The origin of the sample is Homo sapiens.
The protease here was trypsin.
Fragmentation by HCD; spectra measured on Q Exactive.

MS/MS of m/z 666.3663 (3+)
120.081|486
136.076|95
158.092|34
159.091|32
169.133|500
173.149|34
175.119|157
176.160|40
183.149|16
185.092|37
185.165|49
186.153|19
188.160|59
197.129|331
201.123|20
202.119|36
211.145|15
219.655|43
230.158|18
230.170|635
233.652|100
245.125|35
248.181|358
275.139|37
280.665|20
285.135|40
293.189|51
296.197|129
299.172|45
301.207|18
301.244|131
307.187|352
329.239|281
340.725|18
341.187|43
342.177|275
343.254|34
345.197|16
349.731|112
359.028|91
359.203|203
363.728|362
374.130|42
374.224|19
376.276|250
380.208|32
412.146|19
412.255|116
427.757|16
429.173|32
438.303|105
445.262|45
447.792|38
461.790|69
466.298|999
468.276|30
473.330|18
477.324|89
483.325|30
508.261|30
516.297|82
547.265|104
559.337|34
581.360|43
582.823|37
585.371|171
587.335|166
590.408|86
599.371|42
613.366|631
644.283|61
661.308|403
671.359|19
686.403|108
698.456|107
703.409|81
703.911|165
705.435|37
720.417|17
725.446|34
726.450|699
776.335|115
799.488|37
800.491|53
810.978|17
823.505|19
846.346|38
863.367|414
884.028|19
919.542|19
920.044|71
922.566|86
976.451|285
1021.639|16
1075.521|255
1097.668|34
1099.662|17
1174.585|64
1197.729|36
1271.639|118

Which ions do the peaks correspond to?
175.12: y1 | 359.20: y3 | 547.27: y5 | 661.31: y6 | 776.34: y7 | 863.37: y8 | 976.45: y9 | 1075.52: y10 | 1174.59: y11 | 1271.64: y12 | 329.24: b1 | 466.30: b2 | 233.65: b2++ | 613.37: b3 | 307.19: b3++ | 726.45: b4 | 363.73: b4++ | 823.51: b5 | 412.26: b5++ | 922.57: b6 | 461.79: b6++ | 1021.64: b7 | 158.09: y1-NH3 | 245.13: y2-NH3 | 342.18: y3-NH3 | 644.28: y6-NH3 | 846.35: y8-NH3 | 301.24: a1 | 438.30: a2 | 585.37: a3 | 698.46: a4 | 169.13: int PV-CO | 183.15: int LP-CO | 185.09: int PS | 197.13: int PV | 201.12: int IS | 211.15: int LP | 285.14: int HF | 296.20: int PVV | 374.13: int SDNG | 120.08: Imm-F | 230.17: cleaved tag

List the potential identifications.
  (+229.16)-VHFLPVVISDNGMPSR (prob. 99%)

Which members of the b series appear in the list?
b1, b2, b3, b4, b5, b6 and b7.